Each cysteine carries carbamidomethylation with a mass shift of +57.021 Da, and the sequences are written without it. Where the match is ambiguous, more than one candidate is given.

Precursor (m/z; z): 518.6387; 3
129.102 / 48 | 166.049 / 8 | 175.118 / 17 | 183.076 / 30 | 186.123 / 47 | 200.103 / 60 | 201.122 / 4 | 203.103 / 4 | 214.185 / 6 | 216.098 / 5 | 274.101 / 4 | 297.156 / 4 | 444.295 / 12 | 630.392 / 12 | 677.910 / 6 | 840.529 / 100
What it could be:
- AQISEGKPLSVAVVR	probable
Elemental formula: C68H120N20O21
Calculated mass: 1552.8937 Da
Error: +0.4 ppm
Bond coverage: 5 of 14
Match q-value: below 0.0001
Order not fixed by the main ion series: A1-Q2, I3-K7, P8-L9, S10-V11, A12-V14
Ions assigned:
| m/z | ion |
|---|---|
| 840.529 | y8 |
| 200.103 | b2 |
| 186.123 | internal GK |
| 183.076 | b2-NH3 |
| 175.118 | y1 |
| 630.392 | y6 |
| 444.295 | y4 |
| 677.910 | y13(2+) |
| 201.122 | internal IS |
| 274.101 | internal SEG |

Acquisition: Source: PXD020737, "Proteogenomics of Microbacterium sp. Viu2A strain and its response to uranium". Species of origin: Microbacterium sp. Proteolysis: trypsin. Data were collected on Q Exactive HF.